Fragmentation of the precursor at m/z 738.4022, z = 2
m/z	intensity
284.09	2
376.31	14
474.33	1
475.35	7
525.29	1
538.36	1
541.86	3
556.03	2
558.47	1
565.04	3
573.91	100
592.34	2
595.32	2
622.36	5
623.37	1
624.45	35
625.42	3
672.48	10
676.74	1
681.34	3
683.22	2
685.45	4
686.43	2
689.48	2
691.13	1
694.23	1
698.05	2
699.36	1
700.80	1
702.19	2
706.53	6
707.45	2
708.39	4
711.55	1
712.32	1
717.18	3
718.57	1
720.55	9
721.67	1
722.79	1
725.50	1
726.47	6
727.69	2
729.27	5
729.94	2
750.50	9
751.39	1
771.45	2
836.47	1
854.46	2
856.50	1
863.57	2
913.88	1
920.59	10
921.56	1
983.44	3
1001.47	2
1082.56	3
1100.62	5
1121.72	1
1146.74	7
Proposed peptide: EVTPEGLQM(ox)VK(tmt), near certain
Modifications: oxidation on M9 and a TMT 6/10/11-plex tag on K11 | Calculated mass: 1474.7904 Da | Bond coverage: 8 of 10 | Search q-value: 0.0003 | Species: Homo sapiens | Order not shown by the fragments: E1-V2, P4-E5
Peak assignments:
ion	m/z
y1	376.31
y2	475.35
y3	622.36
y4	750.50
y5	863.57
y6	920.59
y8	1146.74
y8++	573.91
y9++	624.45
b7	726.47
b10	1100.62
y8-H2O++	565.04
b7-H2O	708.39
b9-H2O	983.44
b10-H2O	1082.56
y3 13C	623.37
y4 13C	751.39
y6 13C	921.56

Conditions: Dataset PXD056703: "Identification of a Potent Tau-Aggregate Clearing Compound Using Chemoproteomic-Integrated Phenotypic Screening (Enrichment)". The biological material was derived from Homo sapiens. Sample conditions: strain: SH-SY5Y; material: cell lysate; extract: streptavidin enrichment of probe-labelled proteins. Digestion of the proteins employed trypsin. The instrument was Orbitrap Fusion Lumos, and the fragmentation method was CID. Expect fragment mass errors of up to 0.5 m/z.